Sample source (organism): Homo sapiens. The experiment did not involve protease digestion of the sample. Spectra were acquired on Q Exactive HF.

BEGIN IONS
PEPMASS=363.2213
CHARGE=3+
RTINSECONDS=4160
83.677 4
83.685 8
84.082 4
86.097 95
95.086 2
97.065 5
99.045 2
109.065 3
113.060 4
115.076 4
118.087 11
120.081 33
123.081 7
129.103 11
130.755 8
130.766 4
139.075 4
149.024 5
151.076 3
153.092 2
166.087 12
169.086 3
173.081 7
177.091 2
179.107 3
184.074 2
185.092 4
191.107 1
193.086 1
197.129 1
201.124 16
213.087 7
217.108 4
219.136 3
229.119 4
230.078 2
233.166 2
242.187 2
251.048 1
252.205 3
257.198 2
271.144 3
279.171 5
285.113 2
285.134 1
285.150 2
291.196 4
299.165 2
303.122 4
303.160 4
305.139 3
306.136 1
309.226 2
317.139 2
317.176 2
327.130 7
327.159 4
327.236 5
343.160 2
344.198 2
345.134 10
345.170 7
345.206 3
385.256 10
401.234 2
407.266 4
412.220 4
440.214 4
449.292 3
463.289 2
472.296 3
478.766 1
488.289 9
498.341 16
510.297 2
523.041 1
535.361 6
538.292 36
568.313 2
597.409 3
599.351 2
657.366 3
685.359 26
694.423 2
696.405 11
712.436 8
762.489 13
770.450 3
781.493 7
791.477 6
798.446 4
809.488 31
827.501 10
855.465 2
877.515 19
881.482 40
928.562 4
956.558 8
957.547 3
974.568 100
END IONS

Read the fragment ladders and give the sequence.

Taking the precursor at m/z 363.2213 with its charge of 3+, we get a neutral mass of 1086.642 Da.

y fragments, read from the C-terminus, starting with one water and one proton (19.018):
y1 166.087: +147.069 = F
y2 279.171: +113.084 = L/I
y3 407.266: +128.095 = K
y4 535.361: +128.095 = K
y6 762.489: +227.128 = a gap that may be A + R, or L/I + N, or Q + V (this step gives no order)
y7 877.515: +115.026 = D
y8 974.568: +97.053 = P
From the final y ion to the full peptide (MH+): 113.08 = L/I

b ions read from the N-terminal end; the starting point is a proton (1.007):
b ion 440.214: +439.207 = a stretch that the mass alone does not identify
b ion 809.488: +369.274 = a stretch that the mass alone does not identify
From: last b ion; to: whole peptide (MH+ - H2O); difference: 260.15 = a gap that may be F + L/I (this step gives no order)

The complement of y 762.489 lies 114.05 from b 440.214: N
The complement of y 535.361 lies 113.08 from b 440.214: L/I

Spectrum assigned to LPDNLKKLF (calc. 1086.644 Da). These steps cannot tell L from I.

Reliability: 0.99
Interpreted peaks: 974.568 -> y8; 86.097 -> imm. L/I; 120.081 -> imm. F; 809.488 -> b7; 877.515 -> y7; 762.489 -> y6; 166.087 -> y1; 696.405 -> internal PDNLKK; 956.558 -> y8-H2O; 327.130 -> internal PDN; 781.493 -> a7; 213.087 -> internal PD; 535.361 -> y4; 791.477 -> b7-H2O; 279.171 -> y2; 84.082 -> imm. K-NH3; 407.266 -> y3; 185.092 -> internal PD-CO; 440.214 -> b4; 412.220 -> a4; 957.547 -> y8-NH3; 568.313 -> internal PDNLK; 343.160 -> internal DNL; 257.198 -> internal KK; 242.187 -> internal LK; 230.078 -> internal DN
Looks chimeric with: RMLHFLTAV (3+), giving 118.087 -> y1; 401.234 -> b3; 538.292 -> b4; 685.359 -> b5; 798.446 -> b6